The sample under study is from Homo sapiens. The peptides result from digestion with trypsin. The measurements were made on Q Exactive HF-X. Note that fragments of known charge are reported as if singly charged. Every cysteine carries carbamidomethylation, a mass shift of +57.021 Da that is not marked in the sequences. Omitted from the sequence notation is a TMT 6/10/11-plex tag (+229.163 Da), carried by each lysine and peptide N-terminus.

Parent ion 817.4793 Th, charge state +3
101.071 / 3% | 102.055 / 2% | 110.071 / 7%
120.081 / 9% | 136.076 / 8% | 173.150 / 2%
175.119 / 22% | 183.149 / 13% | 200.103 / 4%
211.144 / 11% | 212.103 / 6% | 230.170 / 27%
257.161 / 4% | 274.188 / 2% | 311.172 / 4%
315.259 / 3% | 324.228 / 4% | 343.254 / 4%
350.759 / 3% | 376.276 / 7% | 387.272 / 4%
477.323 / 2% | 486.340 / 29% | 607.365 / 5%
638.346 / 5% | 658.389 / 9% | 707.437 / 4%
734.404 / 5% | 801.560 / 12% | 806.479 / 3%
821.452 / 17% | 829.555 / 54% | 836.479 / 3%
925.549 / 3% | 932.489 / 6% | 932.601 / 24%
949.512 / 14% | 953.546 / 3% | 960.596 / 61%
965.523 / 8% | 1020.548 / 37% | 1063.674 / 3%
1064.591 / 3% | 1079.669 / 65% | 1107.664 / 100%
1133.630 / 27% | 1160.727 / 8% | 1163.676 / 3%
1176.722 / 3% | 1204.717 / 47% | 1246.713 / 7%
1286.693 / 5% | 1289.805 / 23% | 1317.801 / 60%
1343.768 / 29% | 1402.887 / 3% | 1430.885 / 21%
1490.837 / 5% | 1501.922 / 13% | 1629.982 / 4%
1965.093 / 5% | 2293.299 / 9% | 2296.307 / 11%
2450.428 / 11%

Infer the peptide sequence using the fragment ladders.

Taking the precursor at m/z 817.4793 with its charge of 3+, we get a neutral mass of 2449.416 Da.

Starting from water plus a proton (19.018), the y series reads from the C-terminus:
y1 175.119: +156.101 = R
y2 274.188: +99.069 = V
y3 387.272: +113.084 = L/I
y4 486.340: +99.068 = V
y6 658.389: +172.049 = a gap that fits D + G (order open)
y7 821.452: +163.063 = Y
y8 949.512: +128.060 = Q
y9 1020.548: +71.036 = A
y10 1133.630: +113.082 = L/I
y11 1246.713: +113.083 = L/I
y12 1343.768: +97.055 = P
y13 1490.837: +147.069 = F
Last y -> MH+ (whole peptide): 959.59 = a gap of unknown composition

b series, read from the N-terminus, beginning at a proton (1.007):
b1 343.254: +342.247 = L/I with the terminal +229.16
b3 829.555: +486.301 = a gap that fits E + K(+229.16) (order open)
b4 960.596: +131.041 = M
b5 1107.664: +147.068 = F
b6 1204.717: +97.053 = P
b7 1317.801: +113.084 = L/I
b8 1430.885: +113.084 = L/I
b9 1501.922: +71.037 = A
b10 1629.982: +128.060 = Q
b 1965.093: +335.111 = a gap of unknown composition

Together the steps give L(486.301 Da)MFPLLAQY(172.049 Da)VLVR, with each open stretch written as its mass. L stands for leucine or isoleucine, which have the same mass.

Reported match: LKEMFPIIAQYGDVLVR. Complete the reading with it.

The gap of 486.301 is K[TMT6plex]E, calculated 486.300.
The gap of 172.049 is GD, calculated 172.048.
The peptide's calculated mass is 2449.417 Da.

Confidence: 99%
Peak assignments:
mz,ion
101.07,Imm-Q
102.06,Imm-E
120.08,Imm-F
136.08,Imm-Y
175.12,y1
183.15,int PI-CO
200.10,int AQ
211.14,int PI
230.17,whole tag
257.16,y2-NH3
274.19,y2
315.26,a1
324.23,int PII
343.25,b1
350.76,b2 2+
387.27,y3
486.34,y4
658.39,y6
707.44,b8-NH3 2+
801.56,a3
821.45,y7
829.56,b3
932.49,y8-NH3
932.60,a4
949.51,y8
960.60,b4
1020.55,y9
1079.67,a5
1107.66,b5
1133.63,y10
1176.72,a6
1204.72,b6
1246.71,y11
1289.81,a7
1317.80,b7
1343.77,y12
1402.89,a8
1430.89,b8
1490.84,y13
1501.92,b9
1629.98,b10
1965.09,b13
2450.43,precursor